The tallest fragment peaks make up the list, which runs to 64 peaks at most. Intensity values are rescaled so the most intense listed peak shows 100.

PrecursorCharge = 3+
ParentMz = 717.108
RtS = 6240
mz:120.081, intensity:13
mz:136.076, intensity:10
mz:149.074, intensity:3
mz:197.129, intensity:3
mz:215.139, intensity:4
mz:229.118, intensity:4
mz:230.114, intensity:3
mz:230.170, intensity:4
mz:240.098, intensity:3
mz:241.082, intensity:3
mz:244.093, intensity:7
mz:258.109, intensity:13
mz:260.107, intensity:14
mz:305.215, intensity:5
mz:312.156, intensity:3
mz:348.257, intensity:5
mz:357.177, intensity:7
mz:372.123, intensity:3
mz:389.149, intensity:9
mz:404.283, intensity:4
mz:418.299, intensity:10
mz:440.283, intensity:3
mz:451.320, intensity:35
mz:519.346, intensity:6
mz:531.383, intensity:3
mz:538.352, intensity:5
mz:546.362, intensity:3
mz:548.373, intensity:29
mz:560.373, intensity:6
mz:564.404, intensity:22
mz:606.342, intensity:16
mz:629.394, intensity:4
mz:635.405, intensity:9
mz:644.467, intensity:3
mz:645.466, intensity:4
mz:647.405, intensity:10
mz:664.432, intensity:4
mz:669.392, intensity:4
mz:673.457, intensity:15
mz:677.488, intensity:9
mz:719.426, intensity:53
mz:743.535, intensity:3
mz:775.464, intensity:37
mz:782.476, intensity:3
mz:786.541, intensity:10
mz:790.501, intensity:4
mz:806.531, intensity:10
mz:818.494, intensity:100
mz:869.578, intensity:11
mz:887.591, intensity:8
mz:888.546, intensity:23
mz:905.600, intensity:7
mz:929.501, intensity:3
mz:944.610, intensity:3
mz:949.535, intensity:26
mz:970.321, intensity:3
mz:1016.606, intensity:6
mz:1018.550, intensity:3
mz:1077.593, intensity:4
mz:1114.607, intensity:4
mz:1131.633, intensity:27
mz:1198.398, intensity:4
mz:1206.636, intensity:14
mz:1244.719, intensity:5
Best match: [TMTpro]-ITQQLQDIVEILK[TMTpro]
ID confidence: 99%
Modifications: a TMTpro tag on the N-terminus and a TMTpro tag on K13
Calculated monoisotopic mass: 2148.3015 Da
Intensity explained: 34%
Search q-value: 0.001
Termini: one end was not made by the enzyme
Annotated peaks: cleaved tag (305.22), internal LQD (357.18), b1 (418.30), y1 (451.32), b2 (519.35), y2 (564.40), b3-H2O (629.39), b3 (647.41), y3 (677.49), b4 (775.46), y4 (806.53), y5-H2O (887.59), b5 (888.55), y5 (905.60), b6 (1016.61), b7-NH3 (1114.61), b7 (1131.63), b8 (1244.72)

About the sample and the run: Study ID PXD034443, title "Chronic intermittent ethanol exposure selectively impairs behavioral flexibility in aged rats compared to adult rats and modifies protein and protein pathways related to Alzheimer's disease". Species sampled: Rattus norvegicus. The sample: material: hippocampus; time: young adult (8 weeks old at start); tmt mix: ethanol gavage and water gavage rats; fraction: 13. Proteins were cut into peptides with trypsin. The spectra were recorded on Q Exactive HF.